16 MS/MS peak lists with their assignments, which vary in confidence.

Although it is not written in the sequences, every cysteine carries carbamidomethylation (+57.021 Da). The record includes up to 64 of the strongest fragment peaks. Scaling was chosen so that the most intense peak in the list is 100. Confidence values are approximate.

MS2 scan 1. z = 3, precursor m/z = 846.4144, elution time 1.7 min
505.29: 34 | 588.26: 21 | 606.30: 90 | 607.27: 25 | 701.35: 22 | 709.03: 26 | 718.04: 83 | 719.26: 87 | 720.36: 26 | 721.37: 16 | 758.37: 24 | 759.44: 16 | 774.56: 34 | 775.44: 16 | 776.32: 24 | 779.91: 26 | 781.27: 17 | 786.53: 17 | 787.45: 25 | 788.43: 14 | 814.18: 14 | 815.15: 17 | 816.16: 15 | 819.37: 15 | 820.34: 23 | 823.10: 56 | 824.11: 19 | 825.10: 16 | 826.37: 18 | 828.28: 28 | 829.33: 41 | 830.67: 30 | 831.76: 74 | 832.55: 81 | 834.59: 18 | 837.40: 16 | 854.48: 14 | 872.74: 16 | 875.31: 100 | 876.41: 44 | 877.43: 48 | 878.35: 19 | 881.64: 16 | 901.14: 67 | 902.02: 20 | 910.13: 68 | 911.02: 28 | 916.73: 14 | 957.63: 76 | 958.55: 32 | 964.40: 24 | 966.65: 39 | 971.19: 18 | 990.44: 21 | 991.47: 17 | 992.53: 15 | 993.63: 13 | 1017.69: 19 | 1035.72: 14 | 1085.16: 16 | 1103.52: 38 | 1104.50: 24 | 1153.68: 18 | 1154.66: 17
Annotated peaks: 505.29: y5; 820.34: y8; 877.43: y9; 964.40: y10; 718.04: y14 2+; 774.56: y15 2+; 831.76: y16 2+; 881.64: y17 2+; 776.32: b7; 875.31: b8; 990.44: b9; 1103.52: b10; 787.45: b14 2+; 1153.68: b22 2+; 758.37: b7-H2O; 588.26: b5-H2O or y6-H2O; 606.30: y6 or b5; 701.35: b6-H2O or y7-H2O; 719.26: y7 or b6; 901.14: b17-H2O 2+ or y18-H2O 2+; 910.13: y18 2+ or b17 2+; 957.63: b18-H2O 2+ or y19-H2O 2+; 966.65: y19 2+ or b18 2+; 876.41: b8 13C; 878.35: y9 13C; 991.47: b9 13C; 1104.50: b10 13C
Best match: EEFEALGVDLPIM[Oxidation]ISGTITDASGR
Conf.: 90%
Modifications: oxidation on M13
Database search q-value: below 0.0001

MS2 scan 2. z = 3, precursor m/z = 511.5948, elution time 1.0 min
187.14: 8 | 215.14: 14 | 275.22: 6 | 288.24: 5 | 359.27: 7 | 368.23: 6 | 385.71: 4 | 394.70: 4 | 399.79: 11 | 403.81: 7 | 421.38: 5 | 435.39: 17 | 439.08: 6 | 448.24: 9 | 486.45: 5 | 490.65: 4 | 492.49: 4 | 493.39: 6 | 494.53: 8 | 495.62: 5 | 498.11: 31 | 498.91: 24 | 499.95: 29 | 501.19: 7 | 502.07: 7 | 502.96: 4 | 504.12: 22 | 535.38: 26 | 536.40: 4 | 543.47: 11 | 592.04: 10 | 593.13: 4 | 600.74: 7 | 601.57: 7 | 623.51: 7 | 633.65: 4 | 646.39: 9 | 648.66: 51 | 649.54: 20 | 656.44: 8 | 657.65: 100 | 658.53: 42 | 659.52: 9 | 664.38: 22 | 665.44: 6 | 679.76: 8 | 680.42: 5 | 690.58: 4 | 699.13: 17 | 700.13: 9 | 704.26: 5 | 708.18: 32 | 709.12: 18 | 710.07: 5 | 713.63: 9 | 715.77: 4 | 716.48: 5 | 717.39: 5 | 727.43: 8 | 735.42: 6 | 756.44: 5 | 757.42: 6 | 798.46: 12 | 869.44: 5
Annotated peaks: 288.24: y2; 448.24: y3; 535.38: y4; 664.38: y5; 735.42: y6; 403.81: y7 2+; 187.14: b2; 656.44: b6; 727.43: b7; 798.46: b8; 399.79: b8 2+; 869.44: b9; 435.39: b9 2+; 499.95: b10 2+; 623.51: b12 2+; 679.76: b13 2+; 646.39: y5-H2O; 717.39: y6-H2O; 543.47: b11 2+ or b5; 536.40: y4 13C; 665.44: y5 13C
Best match: ADDKLIAAAESCIR
Conf.: 99%
Modifications: only the fixed ones
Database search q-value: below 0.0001

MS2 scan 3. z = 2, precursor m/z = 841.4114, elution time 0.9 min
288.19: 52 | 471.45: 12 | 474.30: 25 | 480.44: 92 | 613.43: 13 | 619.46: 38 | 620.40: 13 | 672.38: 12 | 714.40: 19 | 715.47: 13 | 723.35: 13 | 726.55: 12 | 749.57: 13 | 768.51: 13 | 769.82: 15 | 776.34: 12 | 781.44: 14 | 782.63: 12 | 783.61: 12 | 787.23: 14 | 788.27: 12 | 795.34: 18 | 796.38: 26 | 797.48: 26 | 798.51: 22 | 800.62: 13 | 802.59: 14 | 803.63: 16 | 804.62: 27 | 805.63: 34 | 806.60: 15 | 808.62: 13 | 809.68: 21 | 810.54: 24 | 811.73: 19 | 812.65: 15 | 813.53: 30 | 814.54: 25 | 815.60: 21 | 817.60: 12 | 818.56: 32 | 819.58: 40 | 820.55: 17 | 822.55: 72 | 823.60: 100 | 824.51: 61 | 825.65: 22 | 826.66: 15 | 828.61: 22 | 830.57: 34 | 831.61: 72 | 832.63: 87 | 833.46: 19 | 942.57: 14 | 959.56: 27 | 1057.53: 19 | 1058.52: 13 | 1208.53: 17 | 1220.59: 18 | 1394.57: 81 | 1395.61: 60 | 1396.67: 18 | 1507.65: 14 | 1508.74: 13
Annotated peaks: 474.30: y4; 830.57: y7; 959.56: y8; 480.44: y8 2+; 619.46: y10 2+; 749.57: y12 2+; 723.35: b6; 1208.53: b10; 1394.57: b12; 1507.65: b13; 613.43: y5-NH3; 813.53: y7-NH3; 942.57: y8-NH3; 1057.53: y9-NH3; 1220.59: y10-NH3; 288.19: y2 or a3; 832.63: parent-H2O 2+; 1058.52: y9-NH3 13C; 1395.61: b12 13C; 1508.74: b13 13C
Best match: ALMEYDESLRGELR
Conf.: 99%
Modifications: none
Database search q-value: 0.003

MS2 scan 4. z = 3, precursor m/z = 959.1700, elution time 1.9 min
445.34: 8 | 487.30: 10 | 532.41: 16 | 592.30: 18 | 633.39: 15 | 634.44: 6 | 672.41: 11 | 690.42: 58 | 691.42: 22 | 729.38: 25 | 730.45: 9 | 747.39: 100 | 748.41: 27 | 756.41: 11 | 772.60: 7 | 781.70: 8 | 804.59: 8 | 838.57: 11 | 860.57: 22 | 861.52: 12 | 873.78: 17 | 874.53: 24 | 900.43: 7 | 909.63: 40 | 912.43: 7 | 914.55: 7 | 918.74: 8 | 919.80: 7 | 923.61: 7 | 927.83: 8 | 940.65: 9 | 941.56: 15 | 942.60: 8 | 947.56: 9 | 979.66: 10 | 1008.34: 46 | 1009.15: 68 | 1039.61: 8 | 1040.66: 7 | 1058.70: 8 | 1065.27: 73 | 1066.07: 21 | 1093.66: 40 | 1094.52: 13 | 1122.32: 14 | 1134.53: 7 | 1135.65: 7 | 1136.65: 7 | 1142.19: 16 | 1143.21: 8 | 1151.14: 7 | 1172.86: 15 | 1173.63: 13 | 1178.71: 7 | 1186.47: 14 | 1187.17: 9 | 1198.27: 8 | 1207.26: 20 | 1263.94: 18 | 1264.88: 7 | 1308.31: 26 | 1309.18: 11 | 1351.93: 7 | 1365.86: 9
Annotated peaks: 445.34: y5; 532.41: y6; 633.39: y7; 690.42: y8; 747.39: y9; 860.57: y10; 1058.70: y12; 487.30: b5; 756.41: b8; 914.55: b10; 1134.53: b12; 838.57: b17 2+; 909.63: b19 2+; 1008.34: b21 2+; 1065.27: b22 2+; 1093.66: b23 2+; 1122.32: b24 2+; 1172.86: b25 2+; 1308.31: b28 2+; 672.41: y8-H2O; 941.56: y11-H2O; 900.43: b19-H2O 2+; 1207.26: b26-H2O 2+; 1263.94: b27-H2O 2+; 634.44: y7 13C; 691.42: y8 13C; 748.41: y9 13C; 861.52: y10 13C
Best match: LSSAQPTAGTGYELDAIAAVVLGGTSLAGGK
Conf.: 90%
Modifications: none
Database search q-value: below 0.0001

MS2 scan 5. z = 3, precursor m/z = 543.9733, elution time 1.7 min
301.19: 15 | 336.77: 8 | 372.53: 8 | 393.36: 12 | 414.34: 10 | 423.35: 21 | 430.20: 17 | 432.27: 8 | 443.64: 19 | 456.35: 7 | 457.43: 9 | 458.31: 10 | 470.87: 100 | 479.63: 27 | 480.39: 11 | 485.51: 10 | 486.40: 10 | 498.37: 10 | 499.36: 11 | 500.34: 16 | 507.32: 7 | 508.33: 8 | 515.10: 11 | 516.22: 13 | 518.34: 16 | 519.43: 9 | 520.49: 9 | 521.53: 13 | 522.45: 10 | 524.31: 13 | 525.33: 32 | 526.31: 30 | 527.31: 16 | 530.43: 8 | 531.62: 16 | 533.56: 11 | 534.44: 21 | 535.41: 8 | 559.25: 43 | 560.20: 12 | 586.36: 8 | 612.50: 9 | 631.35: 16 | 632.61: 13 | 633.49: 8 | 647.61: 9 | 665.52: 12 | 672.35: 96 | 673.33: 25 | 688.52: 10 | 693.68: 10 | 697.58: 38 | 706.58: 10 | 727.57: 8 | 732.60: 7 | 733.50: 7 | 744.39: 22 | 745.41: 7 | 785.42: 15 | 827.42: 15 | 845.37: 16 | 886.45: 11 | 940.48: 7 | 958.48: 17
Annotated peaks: 301.19: y3; 430.20: y4; 559.25: y5; 672.35: y6; 336.77: y6 2+; 785.42: y7; 393.36: y7 2+; 886.45: y8; 443.64: y8 2+; 500.34: y9 2+; 706.58: y13 2+; 518.34: b5; 631.35: b6; 744.39: b7; 845.37: b8; 423.35: b8 2+; 958.48: b9; 665.52: b12 2+; 697.58: y13-H2O 2+; 827.42: b8-H2O; 414.34: b8-H2O 2+; 940.48: b9-H2O; 470.87: b9-H2O 2+; 560.20: y5 13C; 673.33: y6 13C; 745.41: b7 13C
Best match: FAEGILLTLIEEGPK
Conf.: 99%
Modifications: none
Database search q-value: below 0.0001

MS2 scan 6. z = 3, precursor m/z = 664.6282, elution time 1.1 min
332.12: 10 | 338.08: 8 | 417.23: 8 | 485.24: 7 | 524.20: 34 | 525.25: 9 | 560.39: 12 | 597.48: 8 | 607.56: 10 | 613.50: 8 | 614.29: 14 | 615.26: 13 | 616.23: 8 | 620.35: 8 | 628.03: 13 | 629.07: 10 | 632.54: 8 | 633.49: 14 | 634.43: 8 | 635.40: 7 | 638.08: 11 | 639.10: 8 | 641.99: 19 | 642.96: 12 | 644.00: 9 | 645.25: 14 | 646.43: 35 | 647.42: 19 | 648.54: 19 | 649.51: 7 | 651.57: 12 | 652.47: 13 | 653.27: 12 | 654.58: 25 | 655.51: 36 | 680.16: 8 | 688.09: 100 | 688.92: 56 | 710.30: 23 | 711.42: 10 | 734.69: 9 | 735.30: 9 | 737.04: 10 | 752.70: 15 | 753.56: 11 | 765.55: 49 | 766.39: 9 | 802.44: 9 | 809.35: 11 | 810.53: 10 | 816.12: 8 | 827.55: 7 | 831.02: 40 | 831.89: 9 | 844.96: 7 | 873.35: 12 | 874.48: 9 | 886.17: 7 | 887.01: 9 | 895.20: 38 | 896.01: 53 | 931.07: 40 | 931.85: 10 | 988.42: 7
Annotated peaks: 338.08: y2; 524.20: y3; 710.30: y4; 873.35: y5; 988.42: y6; 680.16: y9 2+; 737.04: y10 2+; 765.55: y11 2+; 831.02: y12 2+; 895.20: y13 2+; 597.48: y13 3+; 931.07: y14 2+; 332.12: b3; 560.39: b10 2+; 641.99: b11 2+; 734.69: b12 2+; 525.25: y3 13C; 711.42: y4 13C
Best match: MAEMGLNKEDYWWYR
Conf.: 99%
Modifications: none
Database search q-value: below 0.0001

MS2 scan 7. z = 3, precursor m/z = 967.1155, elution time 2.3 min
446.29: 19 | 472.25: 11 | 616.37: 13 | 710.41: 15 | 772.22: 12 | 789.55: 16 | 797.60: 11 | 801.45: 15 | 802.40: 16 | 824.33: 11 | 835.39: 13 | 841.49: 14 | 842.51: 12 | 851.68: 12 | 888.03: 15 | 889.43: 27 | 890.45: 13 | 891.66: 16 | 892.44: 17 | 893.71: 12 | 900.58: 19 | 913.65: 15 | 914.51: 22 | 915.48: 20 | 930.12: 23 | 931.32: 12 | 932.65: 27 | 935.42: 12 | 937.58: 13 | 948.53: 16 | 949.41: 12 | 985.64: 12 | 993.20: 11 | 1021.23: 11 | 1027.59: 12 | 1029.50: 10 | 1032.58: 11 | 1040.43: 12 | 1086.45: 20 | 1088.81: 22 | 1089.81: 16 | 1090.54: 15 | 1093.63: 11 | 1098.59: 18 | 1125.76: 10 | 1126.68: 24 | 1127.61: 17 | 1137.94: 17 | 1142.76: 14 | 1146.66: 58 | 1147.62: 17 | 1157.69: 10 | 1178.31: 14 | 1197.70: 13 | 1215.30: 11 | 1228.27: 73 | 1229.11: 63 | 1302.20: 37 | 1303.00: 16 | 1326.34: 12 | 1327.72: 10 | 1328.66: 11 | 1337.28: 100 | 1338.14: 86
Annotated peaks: 1040.43: y9; 789.55: y14 2+; 889.43: y16 2+; 1146.66: y21 2+; 1228.27: y22 2+; 1337.28: y24 2+; 1125.76: b20 2+; 935.42: b8-NH3
Best match: LIAFYDDNGISIDGHVEGWFTDDTAK
Conf.: 90%
Modifications: none
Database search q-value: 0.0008

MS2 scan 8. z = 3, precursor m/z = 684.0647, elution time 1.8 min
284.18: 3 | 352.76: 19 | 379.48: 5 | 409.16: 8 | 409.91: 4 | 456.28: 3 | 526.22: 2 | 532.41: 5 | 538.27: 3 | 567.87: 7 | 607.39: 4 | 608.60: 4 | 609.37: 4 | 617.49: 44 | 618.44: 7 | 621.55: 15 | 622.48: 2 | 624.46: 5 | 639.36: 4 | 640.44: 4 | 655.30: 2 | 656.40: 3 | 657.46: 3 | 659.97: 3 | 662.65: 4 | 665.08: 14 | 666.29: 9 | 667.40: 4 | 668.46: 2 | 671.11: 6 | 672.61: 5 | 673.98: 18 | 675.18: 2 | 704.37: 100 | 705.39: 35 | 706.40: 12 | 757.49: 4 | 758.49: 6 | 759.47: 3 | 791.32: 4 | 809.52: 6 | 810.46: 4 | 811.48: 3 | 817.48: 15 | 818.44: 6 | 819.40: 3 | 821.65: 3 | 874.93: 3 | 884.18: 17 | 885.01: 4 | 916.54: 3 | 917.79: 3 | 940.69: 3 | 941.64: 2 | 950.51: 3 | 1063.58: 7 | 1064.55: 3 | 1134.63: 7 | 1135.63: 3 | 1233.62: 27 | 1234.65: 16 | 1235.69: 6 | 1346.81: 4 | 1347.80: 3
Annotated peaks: 607.39: y5; 704.37: y6; 352.76: y6 2+; 817.48: y7; 916.54: y8; 621.55: y11 2+; 671.11: y12 2+; 884.18: y16 2+; 940.69: y17 2+; 284.18: b3; 609.37: b6; 809.52: b8; 1134.63: b11; 567.87: b11 2+; 1233.62: b12; 617.49: b12 2+; 1346.81: b13; 673.98: b13 2+; 665.08: b13-H2O 2+; 705.39: y6 13C; 810.46: b8 13C; 818.44: y7 13C; 1135.63: b11 13C; 1234.65: b12 13C; 1347.80: b13 13C
Best match: AVIPDLTVPDLVIPTLM[Oxidation]VK
Conf.: 50%
Competing matches: AVLPDLTVPDLVIPTLM[Oxidation]VK, probability 50%

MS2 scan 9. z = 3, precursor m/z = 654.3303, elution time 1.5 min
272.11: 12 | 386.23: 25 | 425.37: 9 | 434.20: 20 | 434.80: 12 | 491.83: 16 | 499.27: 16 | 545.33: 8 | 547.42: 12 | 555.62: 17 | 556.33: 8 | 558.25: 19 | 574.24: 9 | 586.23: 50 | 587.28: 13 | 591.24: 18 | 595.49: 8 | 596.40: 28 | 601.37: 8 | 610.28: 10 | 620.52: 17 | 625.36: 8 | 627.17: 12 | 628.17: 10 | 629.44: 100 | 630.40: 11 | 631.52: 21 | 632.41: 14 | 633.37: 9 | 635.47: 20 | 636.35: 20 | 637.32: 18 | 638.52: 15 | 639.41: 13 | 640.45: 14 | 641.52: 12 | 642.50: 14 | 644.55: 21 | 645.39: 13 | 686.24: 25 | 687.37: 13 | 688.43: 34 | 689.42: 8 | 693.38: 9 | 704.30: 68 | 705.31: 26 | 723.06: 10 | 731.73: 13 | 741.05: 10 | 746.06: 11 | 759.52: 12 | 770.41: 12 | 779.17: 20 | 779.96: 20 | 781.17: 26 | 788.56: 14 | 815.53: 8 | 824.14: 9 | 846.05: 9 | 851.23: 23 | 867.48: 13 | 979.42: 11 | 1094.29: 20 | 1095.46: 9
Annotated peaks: 272.11: y2; 386.23: y3; 499.27: y4; 586.23: y5; 770.41: y7; 867.48: y8; 434.20: y8 2+; 491.83: y9 2+; 629.44: y11 2+; 759.52: y13 2+; 591.24: b5; 704.30: b6; 979.42: b8; 596.40: b10 2+; 688.43: b12 2+; 731.73: b13 2+; 788.56: b14 2+; 574.24: b5-NH3; 587.28: y5 13C; 705.31: b6 13C
Best match: SDIQM[Oxidation]IFQDPLASLNPR
Conf.: 99%
Modifications: oxidation on M5
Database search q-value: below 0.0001

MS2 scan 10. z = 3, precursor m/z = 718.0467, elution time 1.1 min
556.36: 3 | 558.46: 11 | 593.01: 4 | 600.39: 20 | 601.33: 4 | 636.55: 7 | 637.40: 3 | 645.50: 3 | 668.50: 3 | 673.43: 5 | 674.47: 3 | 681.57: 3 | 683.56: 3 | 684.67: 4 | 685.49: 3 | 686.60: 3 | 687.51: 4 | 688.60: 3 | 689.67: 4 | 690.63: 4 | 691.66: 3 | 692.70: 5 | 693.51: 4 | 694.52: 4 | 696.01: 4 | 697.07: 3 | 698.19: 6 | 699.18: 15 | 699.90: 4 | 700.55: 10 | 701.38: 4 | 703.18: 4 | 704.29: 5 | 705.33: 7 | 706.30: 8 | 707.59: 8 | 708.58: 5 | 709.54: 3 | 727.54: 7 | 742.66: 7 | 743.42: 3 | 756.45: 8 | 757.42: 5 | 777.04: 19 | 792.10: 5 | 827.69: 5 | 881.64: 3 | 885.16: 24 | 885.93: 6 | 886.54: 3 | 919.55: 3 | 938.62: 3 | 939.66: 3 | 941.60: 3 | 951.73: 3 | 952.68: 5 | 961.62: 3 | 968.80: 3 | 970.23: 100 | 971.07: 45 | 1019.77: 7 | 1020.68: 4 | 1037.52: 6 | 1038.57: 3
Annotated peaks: 600.39: y5; 756.45: y7; 919.55: y8; 558.46: y10 2+; 556.36: b5; 1037.52: b10; 777.04: b15 2+; 699.18: b13 2+ or y6; 601.33: y5 13C; 757.42: y7 13C; 1038.57: b10 13C
Best match: LAQENPGIDVPVYGVPINTR
Conf.: 90%
Modifications: none
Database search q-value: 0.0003

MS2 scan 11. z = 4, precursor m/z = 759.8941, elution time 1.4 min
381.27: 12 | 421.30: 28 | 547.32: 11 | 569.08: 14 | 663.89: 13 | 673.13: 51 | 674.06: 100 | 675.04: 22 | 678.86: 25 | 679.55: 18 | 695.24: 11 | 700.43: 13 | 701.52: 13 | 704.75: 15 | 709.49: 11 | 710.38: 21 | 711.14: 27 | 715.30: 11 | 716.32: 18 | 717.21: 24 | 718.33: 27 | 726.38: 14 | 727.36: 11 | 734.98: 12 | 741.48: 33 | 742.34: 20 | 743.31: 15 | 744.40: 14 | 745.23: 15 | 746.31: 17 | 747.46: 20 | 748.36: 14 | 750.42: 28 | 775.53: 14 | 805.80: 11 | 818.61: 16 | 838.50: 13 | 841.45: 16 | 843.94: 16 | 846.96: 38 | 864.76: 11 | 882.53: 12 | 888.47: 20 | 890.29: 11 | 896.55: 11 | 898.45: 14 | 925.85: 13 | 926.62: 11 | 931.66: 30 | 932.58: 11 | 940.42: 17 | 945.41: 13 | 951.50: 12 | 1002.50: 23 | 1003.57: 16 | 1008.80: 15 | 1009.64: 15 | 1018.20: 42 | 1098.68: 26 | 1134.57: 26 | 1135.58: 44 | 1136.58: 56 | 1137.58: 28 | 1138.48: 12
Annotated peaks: 841.45: y7; 818.61: y14 2+; 846.96: y15 2+; 882.53: y16 2+; 1018.20: y19 2+; 718.33: b7; 888.47: b9; 1002.50: b10; 673.13: b14 2+; 1098.68: b22 2+; 726.38: y6-H2O; 700.43: b7-H2O; 1003.57: b10 13C
Best match: AIM[Oxidation]ASDLGLNPSSAGTDIRVPLPPLTEER
Conf.: 90%
Modifications: oxidation on M3
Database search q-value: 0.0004

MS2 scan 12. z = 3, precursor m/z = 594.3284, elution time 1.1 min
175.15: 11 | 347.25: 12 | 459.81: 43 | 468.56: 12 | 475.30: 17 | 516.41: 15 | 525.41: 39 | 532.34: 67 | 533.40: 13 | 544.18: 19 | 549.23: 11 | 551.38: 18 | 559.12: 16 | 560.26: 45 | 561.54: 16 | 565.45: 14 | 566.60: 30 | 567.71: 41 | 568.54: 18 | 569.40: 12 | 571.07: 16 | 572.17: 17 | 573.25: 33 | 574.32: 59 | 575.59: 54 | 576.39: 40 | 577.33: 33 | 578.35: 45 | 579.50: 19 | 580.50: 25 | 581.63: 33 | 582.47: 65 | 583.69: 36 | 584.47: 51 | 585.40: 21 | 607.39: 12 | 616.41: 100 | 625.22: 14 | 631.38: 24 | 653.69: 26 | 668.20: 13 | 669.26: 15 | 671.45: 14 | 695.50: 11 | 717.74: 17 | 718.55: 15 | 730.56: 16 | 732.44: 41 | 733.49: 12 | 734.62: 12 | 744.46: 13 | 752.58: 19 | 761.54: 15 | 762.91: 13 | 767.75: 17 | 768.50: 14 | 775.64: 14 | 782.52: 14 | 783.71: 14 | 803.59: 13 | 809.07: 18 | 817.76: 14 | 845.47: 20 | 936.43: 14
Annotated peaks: 347.25: y3; 475.30: y4; 532.34: y5; 631.38: y6; 732.44: y7; 845.47: y8; 573.25: y11 2+; 936.43: b9; 525.41: b10 2+; 575.59: b11 2+; 625.22: b12 2+; 717.74: b14 2+; 761.54: b15 2+; 459.81: b9-H2O 2+; 616.41: b12-H2O 2+; 752.58: b15-H2O 2+; 516.41: y10 2+ or b10-H2O 2+; 533.40: y5 13C; 733.49: y7 13C
Best match: HTPVSDISVLTVGQSLK
Conf.: 99%
Modifications: none
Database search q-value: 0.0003

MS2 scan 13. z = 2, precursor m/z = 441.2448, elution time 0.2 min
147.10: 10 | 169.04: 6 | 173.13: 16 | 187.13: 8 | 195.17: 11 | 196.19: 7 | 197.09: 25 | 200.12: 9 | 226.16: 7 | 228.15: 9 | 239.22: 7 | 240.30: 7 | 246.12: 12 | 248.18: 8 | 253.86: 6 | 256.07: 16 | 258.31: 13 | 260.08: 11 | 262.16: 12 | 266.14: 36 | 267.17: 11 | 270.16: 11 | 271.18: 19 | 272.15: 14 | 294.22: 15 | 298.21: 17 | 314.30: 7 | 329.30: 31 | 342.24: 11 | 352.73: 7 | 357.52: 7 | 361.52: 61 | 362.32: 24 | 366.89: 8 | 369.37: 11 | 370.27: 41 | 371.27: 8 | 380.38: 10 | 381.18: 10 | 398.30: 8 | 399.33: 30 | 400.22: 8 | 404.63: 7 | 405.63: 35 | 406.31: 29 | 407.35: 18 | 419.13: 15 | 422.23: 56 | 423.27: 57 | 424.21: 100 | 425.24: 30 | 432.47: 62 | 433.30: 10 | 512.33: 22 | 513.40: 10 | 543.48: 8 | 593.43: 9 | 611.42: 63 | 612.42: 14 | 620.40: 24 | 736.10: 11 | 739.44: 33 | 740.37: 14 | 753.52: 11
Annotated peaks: 147.10: y1; 262.16: y2; 399.33: y3; 512.33: y4; 611.42: y5; 739.44: y6; 405.63: y7 2+; 271.18: b3; 370.27: b4; 620.40: b6; 342.24: a4; 432.47: parent-H2O 2+; 371.27: b4 13C; 400.22: y3 13C; 513.40: y4 13C; 612.42: y5 13C; 740.37: y6 13C
Best match: AAQVLHDK
Conf.: 99%
Modifications: none
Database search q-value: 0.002

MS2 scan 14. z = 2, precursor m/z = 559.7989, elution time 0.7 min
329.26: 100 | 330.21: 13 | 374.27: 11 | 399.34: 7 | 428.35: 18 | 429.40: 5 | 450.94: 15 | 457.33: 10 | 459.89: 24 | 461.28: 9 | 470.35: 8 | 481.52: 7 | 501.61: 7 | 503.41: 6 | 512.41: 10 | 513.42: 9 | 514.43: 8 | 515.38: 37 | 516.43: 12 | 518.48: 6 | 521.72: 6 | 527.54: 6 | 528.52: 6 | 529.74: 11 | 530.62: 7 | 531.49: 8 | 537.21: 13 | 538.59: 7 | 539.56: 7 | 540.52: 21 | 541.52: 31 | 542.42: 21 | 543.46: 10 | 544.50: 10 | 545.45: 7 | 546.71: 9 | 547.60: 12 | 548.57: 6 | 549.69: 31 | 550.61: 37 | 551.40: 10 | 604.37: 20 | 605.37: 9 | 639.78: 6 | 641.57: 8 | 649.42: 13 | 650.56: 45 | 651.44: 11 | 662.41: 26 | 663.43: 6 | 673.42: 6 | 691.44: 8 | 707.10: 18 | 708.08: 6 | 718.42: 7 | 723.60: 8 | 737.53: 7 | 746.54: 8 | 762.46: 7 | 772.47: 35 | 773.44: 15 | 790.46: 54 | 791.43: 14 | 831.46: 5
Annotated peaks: 428.35: y4; 515.38: y5; 662.41: y6; 790.46: y7; 459.89: y8 2+; 503.41: y9 2+; 457.33: b4; 604.37: b5; 691.44: b6; 673.42: b6-H2O; 772.47: b7-H2O; 762.46: a7; 329.26: y3 or b3; 550.61: parent-H2O 2+; 516.43: y5 13C; 605.37: b5 13C; 791.43: y7 13C
Best match: LSQQFSVPGR
Conf.: 99%
Modifications: none
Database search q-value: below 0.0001

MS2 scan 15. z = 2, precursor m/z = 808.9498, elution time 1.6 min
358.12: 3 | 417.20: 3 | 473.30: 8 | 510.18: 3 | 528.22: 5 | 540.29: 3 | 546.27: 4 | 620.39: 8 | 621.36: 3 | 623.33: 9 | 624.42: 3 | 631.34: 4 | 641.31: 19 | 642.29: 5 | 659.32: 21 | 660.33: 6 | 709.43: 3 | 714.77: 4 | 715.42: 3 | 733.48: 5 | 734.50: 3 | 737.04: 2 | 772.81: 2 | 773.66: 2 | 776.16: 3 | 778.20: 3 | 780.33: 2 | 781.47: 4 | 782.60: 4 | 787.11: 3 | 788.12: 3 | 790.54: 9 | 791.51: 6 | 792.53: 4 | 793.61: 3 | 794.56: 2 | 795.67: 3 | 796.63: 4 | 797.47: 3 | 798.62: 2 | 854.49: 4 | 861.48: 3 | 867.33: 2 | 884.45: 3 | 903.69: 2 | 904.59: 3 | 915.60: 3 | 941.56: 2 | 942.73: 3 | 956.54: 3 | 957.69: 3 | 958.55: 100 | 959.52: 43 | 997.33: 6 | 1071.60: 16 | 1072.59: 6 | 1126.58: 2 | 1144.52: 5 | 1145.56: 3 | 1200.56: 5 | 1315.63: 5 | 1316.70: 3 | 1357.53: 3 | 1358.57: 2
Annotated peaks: 473.30: y4; 620.39: y5; 733.48: y6; 861.48: y7; 958.55: y8; 1071.60: y9; 1315.63: y11; 417.20: b4; 546.27: b5; 659.32: b6; 884.45: b8; 1144.52: b10; 941.56: y8-NH3; 528.22: b5-H2O; 641.31: b6-H2O; 867.33: b8-NH3; 1126.58: b10-H2O; 631.34: a6; 621.36: y5 13C; 660.33: b6 13C; 734.50: y6 13C; 959.52: y8 13C; 1072.59: y9 13C; 1145.56: b10 13C; 1316.70: y11 13C
Best match: TSLDELPQLFNVLK
Conf.: 90%
Modifications: none
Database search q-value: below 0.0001

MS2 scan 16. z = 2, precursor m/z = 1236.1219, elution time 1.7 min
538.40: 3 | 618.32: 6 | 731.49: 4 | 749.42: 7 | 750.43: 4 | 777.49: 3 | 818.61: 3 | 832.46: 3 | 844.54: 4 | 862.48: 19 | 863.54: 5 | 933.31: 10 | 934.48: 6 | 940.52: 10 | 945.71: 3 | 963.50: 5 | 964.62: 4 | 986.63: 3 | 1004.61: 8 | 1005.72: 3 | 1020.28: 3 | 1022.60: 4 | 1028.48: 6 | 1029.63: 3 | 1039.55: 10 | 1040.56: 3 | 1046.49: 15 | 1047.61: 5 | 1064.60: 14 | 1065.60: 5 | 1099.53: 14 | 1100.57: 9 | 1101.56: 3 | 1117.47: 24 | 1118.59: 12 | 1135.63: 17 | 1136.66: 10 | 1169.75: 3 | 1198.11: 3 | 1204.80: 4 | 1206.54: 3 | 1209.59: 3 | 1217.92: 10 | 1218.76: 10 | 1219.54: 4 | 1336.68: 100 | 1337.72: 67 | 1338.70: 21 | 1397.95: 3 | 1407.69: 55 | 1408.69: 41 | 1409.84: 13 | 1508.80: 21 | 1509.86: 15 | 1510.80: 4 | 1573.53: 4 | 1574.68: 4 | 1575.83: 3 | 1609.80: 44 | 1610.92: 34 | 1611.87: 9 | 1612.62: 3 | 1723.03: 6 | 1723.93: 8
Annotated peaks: 777.49: y7; 940.52: y8; 1039.55: y9; 1336.68: y12; 1407.69: y13; 1508.80: y14; 1609.80: y15; 1723.03: y16; 749.42: b6; 862.48: b7; 963.50: b8; 1064.60: b9; 1135.63: b10; 1022.60: y9-NH3; 618.32: b5-H2O; 731.49: b6-H2O; 844.54: b7-H2O; 1046.49: b9-H2O; 1117.47: b10-H2O; 750.43: b6 13C; 863.54: b7 13C; 1040.56: y9 13C; 1047.61: b9-H2O 13C; 1065.60: b9 13C; 1118.59: b10-H2O 13C; 1136.66: b10 13C; 1337.72: y12 13C; 1408.69: y13 13C; 1509.86: y14 13C; 1610.92: y15 13C; 1723.93: y16 13C
Best match: EYDLDLITTAPTVVYEVETTAK
Conf.: 90%
Modifications: none
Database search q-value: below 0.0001

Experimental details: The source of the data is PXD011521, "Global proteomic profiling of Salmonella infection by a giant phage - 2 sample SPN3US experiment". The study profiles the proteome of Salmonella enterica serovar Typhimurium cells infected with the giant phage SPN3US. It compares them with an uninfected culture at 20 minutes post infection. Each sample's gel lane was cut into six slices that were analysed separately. Cleavage enzyme: trypsin. Measurements were performed with LTQ Orbitrap Velos as the instrument. Fragment m/z values are accurate only to about 0.5.